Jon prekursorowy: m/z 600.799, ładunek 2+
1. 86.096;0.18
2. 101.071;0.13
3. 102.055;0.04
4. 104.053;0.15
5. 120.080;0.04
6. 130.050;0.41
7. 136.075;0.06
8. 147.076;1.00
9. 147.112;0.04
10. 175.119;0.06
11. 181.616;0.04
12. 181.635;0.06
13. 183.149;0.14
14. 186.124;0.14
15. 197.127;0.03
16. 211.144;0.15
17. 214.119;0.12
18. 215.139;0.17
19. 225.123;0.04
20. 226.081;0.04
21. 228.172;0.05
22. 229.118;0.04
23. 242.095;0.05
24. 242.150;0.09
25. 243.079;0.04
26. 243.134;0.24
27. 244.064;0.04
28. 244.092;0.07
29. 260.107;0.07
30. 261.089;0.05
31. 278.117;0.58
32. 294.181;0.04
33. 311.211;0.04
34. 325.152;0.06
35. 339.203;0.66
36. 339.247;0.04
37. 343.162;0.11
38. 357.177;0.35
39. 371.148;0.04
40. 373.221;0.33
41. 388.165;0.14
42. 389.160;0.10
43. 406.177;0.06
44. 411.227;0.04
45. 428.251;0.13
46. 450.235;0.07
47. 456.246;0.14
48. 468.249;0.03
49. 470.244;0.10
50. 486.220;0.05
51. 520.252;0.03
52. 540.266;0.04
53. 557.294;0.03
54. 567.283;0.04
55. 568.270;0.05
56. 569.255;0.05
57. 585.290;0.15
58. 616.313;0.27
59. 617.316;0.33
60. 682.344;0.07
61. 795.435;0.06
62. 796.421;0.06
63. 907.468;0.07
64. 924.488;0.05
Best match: LENVEPLQMQ [secure, 99%]
Monoisotopic mass: 1199.5856 Da
Explained intensity: 76%
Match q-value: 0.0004
Order not fixed by the main ion series: L1-E2
Peaks accounted for: 147.076 = y1 | 278.117 = y2 | 406.177 = y3 | 616.313 = y5 | 243.134 = b2 | 357.177 = b3 | 456.246 = b4 | 585.290 = b5 | 682.344 = b6 | 795.435 = b7 | 130.050 = y1-NH3 | 260.107 = y2-H2O | 261.089 = y2-NH3 | 388.165 = y3-H2O | 225.123 = b2-H2O | 567.283 = b5-H2O | 215.139 = a2 | 428.251 = a4 | 557.294 = a5 | 183.149 = internal-PL-CO | 186.124 = internal-NV-CO | 211.144 = internal-PL | 214.119 = internal-NV | 226.081 = internal-EN-H2O | 229.118 = internal-VE | 242.150 = internal-LQ | 244.092 = internal-EN | 325.152 = internal-ENV-H2O | 339.203 = internal-PLQ | 343.162 = internal-ENV | 468.249 = internal-EPLQ | 470.244 = internal-PLQM | 86.096 = immonium L/I | 101.071 = immonium Q | 102.055 = immonium E | 104.053 = immonium M

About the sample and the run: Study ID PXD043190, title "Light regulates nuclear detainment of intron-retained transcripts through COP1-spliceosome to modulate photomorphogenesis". Taxon: Arabidopsis thaliana. The digest was prepared with trypsin. Mass spectrometer Orbitrap Fusion, fragmentation HCD.